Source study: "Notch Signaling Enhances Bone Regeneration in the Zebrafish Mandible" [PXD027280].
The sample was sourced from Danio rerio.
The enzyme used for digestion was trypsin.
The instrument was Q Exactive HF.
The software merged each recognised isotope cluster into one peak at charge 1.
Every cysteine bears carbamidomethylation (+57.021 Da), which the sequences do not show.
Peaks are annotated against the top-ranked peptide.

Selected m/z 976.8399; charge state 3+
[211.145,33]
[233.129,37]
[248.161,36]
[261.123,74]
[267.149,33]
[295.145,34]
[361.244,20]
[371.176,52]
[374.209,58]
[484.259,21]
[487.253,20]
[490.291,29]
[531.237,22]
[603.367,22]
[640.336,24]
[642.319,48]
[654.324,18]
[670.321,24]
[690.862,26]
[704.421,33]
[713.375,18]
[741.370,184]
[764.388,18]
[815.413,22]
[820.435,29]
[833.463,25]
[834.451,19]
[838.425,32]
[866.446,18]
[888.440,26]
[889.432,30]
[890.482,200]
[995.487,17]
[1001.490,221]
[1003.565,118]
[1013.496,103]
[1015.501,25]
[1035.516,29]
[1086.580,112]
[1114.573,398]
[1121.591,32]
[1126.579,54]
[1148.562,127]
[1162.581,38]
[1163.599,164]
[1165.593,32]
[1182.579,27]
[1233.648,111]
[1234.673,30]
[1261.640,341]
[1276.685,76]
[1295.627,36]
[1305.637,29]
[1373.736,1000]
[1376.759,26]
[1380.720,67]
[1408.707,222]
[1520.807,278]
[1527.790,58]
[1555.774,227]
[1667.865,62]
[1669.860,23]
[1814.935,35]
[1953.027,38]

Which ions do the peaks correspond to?
211.145 int(PL) | 233.129 int(PY-CO) | 248.161 y2 | 261.123 int(PY) | 267.149 int(FF-CO) | 295.145 int(FF) | 361.244 y3 | 371.176 int(PLC) | 374.209 int(LPY) | 484.259 int(PLCL) | 490.291 y4 | 531.237 b4 | 603.367 y5 | 670.321 int(PLCLGE) | 704.421 y6 | 713.375 a6 | 741.370 b6 | 815.413 int(PYIFFF) | 833.463 y7 | 834.451 y14++ | 838.425 b7 | 890.482 y8 | 1001.490 b8 | 1003.565 y9 | 1086.580 a9 | 1114.573 b9 | 1163.599 y10 | 1233.648 a10 | 1261.640 b10 | 1276.685 y11 | 1373.736 y12 | 1380.720 a11 | 1408.707 b11 | 1520.807 y13 | 1527.790 a12 | 1555.774 b12 | 1667.865 y14 | 1814.935 y15

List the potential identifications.
VCRDPLPYIFFFPLCLGETLEITK (confidence 99%)

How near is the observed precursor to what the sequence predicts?
By calculation the m/z is 976.8395, which means an error of +0.5 ppm.